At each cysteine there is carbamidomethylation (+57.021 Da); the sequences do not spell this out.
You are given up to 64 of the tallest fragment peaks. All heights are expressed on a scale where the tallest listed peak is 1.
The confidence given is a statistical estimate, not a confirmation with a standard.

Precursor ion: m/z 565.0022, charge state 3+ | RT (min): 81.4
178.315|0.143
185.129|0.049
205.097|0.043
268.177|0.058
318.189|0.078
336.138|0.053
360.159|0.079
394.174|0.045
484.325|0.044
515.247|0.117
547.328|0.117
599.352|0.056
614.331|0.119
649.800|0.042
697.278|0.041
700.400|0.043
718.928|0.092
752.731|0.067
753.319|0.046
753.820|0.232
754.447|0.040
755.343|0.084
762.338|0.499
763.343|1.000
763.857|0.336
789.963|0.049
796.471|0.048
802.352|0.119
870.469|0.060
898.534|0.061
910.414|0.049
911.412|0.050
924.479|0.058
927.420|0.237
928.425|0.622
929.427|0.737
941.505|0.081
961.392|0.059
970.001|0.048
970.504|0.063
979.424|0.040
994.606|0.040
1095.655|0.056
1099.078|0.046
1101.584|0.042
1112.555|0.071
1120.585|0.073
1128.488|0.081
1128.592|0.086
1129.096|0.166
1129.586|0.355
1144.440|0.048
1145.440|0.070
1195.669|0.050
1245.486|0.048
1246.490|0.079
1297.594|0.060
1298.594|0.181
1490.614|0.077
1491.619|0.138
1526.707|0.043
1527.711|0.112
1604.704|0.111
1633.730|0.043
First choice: KAAVPDTVVEPALKAAL
P(correct): 90%
Precursor error: +1.5 ppm
Bond coverage: 8 of 16
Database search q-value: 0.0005
Source protein: Villin-1 (VIL1, P09327)
Measured neutral mass: 1691.985 Da
Order not shown by the fragments: K1-P5, E10-A12, L13-K14
Peak annotations: c14^2 (718.928); c9 (898.534); z11 (1095.655); c6 (599.352); c12 (1195.669); y2-H2O (185.129); c16^2 (789.963); z8 (796.471); c5 (484.325); c7 (700.400); z10 (994.606); c15^2 (754.447)

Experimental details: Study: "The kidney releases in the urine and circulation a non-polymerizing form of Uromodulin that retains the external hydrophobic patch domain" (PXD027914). Sample source (organism): Homo sapiens. Sample details: method: Orbitrap Fusion Lumos, chymotrypsin digest, EThcD. Protease for the digest: chymotrypsin. Fragmentation used: EThcD.